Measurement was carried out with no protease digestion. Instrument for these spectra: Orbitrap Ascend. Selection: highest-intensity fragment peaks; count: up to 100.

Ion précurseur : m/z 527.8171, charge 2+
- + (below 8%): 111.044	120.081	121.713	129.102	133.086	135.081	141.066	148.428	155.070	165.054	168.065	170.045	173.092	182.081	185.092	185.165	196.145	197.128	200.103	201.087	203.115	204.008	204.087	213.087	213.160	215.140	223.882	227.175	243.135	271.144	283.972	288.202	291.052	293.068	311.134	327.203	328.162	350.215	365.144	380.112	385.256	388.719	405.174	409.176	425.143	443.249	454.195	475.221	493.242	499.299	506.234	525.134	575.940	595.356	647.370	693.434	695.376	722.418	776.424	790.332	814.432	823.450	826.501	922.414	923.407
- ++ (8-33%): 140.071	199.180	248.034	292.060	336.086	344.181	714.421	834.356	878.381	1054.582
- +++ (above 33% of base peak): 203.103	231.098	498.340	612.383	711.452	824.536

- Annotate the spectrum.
  288.20  y2
498.34  y4
612.38  y5
711.45  y6
824.54  y7
231.10  b2
344.18  b3
443.25  b4
595.36  y5-NH3
213.09  b2-H2O
203.10  a2
185.17  int IV-CO
213.16  int IV
215.14  int EI-CO
243.14  int EI
327.20  int IVN

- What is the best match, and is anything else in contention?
  TEIVNPLRI
Confidence: confident